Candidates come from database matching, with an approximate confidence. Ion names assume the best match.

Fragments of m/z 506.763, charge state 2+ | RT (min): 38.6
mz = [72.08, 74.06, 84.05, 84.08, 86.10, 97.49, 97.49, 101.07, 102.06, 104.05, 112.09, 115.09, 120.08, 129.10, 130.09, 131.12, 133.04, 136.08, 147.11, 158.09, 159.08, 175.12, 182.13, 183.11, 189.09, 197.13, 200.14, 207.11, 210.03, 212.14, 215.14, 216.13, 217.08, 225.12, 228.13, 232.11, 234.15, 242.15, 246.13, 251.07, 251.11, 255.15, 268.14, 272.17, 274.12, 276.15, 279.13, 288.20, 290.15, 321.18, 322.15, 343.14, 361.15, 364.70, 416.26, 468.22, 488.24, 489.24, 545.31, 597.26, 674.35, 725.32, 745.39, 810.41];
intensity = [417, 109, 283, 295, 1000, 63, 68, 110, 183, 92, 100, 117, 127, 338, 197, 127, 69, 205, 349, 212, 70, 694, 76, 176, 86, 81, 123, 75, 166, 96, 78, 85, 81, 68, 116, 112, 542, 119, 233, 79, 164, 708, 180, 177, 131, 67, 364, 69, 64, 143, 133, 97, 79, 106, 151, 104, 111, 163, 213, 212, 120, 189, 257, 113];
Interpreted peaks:
  175.12 y_1
  288.20 y_2
  416.26 y_3
  545.31 y_4
  674.35 y_5
  745.39 y_6
  268.14 b_2
  468.22 b_4
  597.26 b_5
  725.32 b_6
  158.09 y_1-NH3
  251.11 b_2-NH3
  322.15 b_3-NH3
  84.05 a_1
  86.10 imm. L/I
  101.07 imm. Q
  102.06 imm. E
  112.09 imm. R-NH3
Rank 1: [-17.0265]-QRAEEQLR (0.99)
Mods: cyclisation to pyroglutamate on the N-terminus
Elemental formula: C41H69N15O15
Intensity explained: 37%
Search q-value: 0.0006
Order not shown by the fragments: Q1-R2

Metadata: Peptides were produced with trypsin as the protease. The mass spectrometer used was Q Exactive, with HCD as the fragmentation method.